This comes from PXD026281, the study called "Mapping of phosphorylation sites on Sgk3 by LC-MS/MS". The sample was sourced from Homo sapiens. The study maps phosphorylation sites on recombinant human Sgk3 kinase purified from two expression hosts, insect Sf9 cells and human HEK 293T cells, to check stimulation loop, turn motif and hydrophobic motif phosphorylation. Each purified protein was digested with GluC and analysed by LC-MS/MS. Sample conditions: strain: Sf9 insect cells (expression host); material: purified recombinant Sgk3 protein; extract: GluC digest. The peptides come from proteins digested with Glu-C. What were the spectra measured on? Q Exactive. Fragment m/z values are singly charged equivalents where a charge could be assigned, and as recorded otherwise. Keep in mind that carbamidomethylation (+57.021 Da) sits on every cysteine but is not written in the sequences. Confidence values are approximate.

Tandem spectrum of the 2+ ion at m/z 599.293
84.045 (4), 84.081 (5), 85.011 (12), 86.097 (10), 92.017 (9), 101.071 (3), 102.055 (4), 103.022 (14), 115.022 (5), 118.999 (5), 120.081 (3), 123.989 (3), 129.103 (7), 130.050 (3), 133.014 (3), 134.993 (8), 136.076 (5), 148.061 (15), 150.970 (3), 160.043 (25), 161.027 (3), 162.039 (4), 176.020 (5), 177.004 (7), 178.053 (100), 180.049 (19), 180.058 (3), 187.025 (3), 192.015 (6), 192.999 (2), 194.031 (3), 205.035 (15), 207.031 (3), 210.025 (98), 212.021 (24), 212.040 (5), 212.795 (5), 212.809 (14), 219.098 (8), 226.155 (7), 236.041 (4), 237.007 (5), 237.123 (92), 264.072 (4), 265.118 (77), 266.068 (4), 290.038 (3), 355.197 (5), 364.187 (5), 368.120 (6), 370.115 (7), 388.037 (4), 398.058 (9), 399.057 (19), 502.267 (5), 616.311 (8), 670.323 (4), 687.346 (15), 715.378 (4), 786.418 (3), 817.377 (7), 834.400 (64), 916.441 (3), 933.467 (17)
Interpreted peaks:
| m/z | ion |
|---|---|
| 237.123 | a2 |
| 265.118 | b2 |
| 834.400 | y7 |
| 933.467 | y8 |
| 148.061 | y1 |
| 687.346 | int(PKEFNA) |
| 616.311 | int(PKEFN) |
| 219.098 | y2 |
| 817.377 | y7-NH3 |
| 136.076 | immonium Y |
| 502.267 | int(PKEF) |
| 355.197 | int(PKE) |
| 84.081 | immonium K-NH3 |
| 364.187 | b3 |
| 102.055 | immonium E |
| 84.045 | immonium E-H2O |
| 120.081 | immonium F |
| 130.050 | y1-H2O |
| 916.441 | y8-NH3 |
Proposed sequence: TYVPKEFNAE
Match confidence: 0.90
Alternatives: n/a
Chemical formula: C55H80N12O18 | Explained intensity: 40% | Cleavages seen: 4 of 9 | Order not fixed by the main ion series: T1-Y2, P4-N8